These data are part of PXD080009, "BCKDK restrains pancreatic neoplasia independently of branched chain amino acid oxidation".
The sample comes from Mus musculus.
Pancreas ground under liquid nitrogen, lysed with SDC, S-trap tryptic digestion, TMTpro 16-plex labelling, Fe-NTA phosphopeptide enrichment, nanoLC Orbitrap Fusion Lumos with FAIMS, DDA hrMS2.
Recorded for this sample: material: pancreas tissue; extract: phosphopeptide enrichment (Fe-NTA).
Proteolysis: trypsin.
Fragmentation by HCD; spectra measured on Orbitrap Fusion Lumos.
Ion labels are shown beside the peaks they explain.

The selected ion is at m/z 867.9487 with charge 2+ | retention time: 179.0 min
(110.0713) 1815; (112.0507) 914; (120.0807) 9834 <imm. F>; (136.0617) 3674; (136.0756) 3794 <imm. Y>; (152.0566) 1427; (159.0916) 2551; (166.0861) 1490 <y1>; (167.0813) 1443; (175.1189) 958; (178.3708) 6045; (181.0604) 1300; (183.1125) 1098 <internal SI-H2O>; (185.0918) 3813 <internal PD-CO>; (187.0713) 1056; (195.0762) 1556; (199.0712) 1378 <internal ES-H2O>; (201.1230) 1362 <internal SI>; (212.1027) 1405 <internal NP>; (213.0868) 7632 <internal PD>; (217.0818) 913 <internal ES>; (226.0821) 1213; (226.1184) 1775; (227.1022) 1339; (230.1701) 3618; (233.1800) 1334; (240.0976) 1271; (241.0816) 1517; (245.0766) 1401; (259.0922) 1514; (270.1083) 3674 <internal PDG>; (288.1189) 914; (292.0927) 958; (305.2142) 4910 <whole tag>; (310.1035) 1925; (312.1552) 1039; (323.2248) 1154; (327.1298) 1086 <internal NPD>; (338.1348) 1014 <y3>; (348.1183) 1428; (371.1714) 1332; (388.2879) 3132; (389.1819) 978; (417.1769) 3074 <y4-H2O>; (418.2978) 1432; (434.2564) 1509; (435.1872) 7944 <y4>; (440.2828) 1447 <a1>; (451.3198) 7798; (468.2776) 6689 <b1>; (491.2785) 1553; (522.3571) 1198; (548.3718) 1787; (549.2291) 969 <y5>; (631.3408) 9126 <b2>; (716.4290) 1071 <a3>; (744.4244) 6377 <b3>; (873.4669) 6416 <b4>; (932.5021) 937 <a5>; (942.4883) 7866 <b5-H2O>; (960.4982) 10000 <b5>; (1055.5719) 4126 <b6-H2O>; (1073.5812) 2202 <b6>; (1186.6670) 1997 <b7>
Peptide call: (tmtpro)-YYLESILNPDGF
Confidence: 99%
Modifications: a TMTpro tag on the N-terminus; Chemical formula: C76[13C]7H120N14[15N]2O24; Cleavages seen: 10 of 11; Termini: one end was not made by the enzyme